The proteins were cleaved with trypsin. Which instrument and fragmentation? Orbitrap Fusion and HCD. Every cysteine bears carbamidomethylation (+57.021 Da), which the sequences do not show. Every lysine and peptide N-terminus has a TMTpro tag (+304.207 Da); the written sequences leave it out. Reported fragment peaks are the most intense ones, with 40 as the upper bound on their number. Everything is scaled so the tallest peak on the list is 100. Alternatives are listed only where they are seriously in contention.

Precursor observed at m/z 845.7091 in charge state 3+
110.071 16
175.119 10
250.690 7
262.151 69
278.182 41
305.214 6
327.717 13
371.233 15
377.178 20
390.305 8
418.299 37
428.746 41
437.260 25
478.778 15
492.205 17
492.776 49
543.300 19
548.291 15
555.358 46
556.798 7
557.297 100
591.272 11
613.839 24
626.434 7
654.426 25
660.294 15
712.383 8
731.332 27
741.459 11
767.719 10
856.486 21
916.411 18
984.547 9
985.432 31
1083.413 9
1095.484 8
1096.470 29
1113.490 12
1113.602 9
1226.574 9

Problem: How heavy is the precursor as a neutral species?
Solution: The m/z less the proton mass (1.00728), all multiplied by 3, is 2534.105 Da.

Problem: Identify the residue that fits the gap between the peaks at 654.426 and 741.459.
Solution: The spacing comes out at 87.033. That corresponds to serine (S), residue mass 87.032.

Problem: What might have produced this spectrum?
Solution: IHVSDQELQS(ph)ANAS(ph)VDDSR
Assignment confidence: 99%

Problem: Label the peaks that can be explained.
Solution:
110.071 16 immonium H
175.119 10 y1+
250.690 7 n/a
262.151 69 y2+
278.182 41 b2++
305.214 6 intact tag
327.717 13 b3++
371.233 15 b4++
377.178 20 y3+
390.305 8 a1+
418.299 37 b1+
428.746 41 b5++
437.260 25 n/a
478.778 15 n/a
492.205 17 y4+
492.776 49 b6++
543.300 19 n/a
548.291 15 b7-H2O++
555.358 46 b2+
556.798 7 n/a
557.297 100 b7++
591.272 11 y5+
613.839 24 b8++
626.434 7 a3+
654.426 25 b3+
660.294 15 y6-H3PO4+
712.383 8 b10-H3PO4++
731.332 27 y7-H3PO4+
741.459 11 b4+
767.719 10 n/a
856.486 21 b5+
916.411 18 y9-H3PO4+
984.547 9 b6+
985.432 31 n/a
1083.413 9 y10-H3PO4+
1095.484 8 n/a
1096.470 29 n/a
1113.490 12 n/a
1113.602 9 n/a
1226.574 9 n/a

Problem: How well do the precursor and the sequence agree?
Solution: By calculation the m/z is 845.7077, which means an error of +1.7 ppm.